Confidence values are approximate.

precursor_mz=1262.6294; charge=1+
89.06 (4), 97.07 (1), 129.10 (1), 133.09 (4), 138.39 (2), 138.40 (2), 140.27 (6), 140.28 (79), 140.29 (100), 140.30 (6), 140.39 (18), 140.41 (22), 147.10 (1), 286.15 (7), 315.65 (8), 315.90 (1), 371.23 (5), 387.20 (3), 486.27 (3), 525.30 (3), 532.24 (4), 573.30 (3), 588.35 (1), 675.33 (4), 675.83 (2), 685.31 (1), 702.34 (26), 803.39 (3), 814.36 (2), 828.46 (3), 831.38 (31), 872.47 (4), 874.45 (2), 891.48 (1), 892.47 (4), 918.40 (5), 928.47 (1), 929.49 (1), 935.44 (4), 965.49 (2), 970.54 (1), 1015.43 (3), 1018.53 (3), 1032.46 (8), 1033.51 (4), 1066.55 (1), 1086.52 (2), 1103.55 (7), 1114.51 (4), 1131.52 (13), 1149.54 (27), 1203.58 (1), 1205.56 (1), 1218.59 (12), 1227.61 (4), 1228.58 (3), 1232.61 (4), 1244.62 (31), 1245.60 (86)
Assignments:
286.15  b2 +RE
387.20  b3 +T
486.27  b4 +V
573.30  b5 +S
702.34  b6 +E
831.38  b7 +E
918.40  b8 +S
1032.46  b9 +N
1131.52  b10 +V
685.31  b6-NH3
814.36  b7-NH3
1015.43  b9-NH3
1114.51  b10-NH3
803.39  a7
1244.62  p-H2O
1245.60  p-NH3
Interpretation: RETVSEESNVL - very high
Chemical formula: C51H87N15O22 | Calculated monoisotopic mass: 1261.6150 Da | Error: +5.6 ppm | Intensity explained: 38% | Cleavages seen: 9 of 10 | Taxon: Homo sapiens | Neutral mass: 1261.622 Da | Residues the ladder does not order: R1-E2

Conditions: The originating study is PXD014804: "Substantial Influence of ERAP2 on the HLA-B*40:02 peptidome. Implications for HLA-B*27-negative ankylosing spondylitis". Sample origin: Homo sapiens. The sample: strain: HMy2.C1R transfected with HLA-B*40:02; material: B lymphoblastoid cells; extract: HLA class I-bound peptides (W6/32 immunoaffinity, acid elution). No protease was added before measurement. How were the spectra acquired? On Q Exactive, using HCD.